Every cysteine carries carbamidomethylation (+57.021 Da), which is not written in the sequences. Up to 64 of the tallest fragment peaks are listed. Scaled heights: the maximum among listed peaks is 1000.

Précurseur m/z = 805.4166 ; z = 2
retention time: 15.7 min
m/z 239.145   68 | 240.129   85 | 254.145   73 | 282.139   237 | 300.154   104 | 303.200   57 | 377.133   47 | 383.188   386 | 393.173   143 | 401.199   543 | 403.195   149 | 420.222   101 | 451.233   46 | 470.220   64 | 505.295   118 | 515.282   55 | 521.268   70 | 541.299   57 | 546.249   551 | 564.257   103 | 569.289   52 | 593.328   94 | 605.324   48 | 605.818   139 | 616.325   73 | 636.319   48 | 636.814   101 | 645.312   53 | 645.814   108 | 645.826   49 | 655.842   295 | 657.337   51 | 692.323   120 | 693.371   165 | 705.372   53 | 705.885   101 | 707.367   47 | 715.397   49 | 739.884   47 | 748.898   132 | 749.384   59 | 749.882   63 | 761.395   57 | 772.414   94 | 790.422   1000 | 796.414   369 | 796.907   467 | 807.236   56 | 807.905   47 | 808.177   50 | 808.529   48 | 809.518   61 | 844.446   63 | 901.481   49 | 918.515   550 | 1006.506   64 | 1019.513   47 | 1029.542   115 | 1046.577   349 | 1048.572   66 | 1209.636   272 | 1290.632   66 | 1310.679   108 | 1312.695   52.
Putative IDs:
1. [+42.0106]-ASVTYQKPTSTTVGK	near certain
Elemental formula: C70H116N18O25
Theoretical neutral mass: 1608.8359 Da
Share of listed intensity explained: 77%
Stretches of unproven order: T9-S10, V13-K15
Fragment ions: b3-H2O at 282.139; b3 at 300.154; y3 at 303.200; b4-H2O at 383.188; int. TYQ at 393.173; b4 at 401.199; int. YQK at 420.222; y5 at 505.295; y10-NH3++ at 515.282; int. TYQK at 521.268; b5-H2O at 546.249; b5 at 564.257; y11++ at 605.324; b12-H2O++ at 645.312; b12-NH3++ at 645.814; y12++ at 655.842; b6 at 692.323; y7 at 693.371; y13++ at 705.372; y14-H2O++ at 739.884; y14++ at 748.898; y8-H2O at 772.414; y8 at 790.422; p-H2O++ at 796.414; p-NH3++ at 796.907; y9-NH3 at 901.481; y9 at 918.515; y10-NH3 at 1029.542; y10 at 1046.577; y11 at 1209.636; b12-NH3 at 1290.632; y12 at 1310.679

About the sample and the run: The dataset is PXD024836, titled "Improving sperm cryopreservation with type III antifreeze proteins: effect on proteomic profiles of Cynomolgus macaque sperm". Sample details: organism: Macaca fascicularis; material: sperm. Protease: trypsin. The instrument used was timsTOF Pro.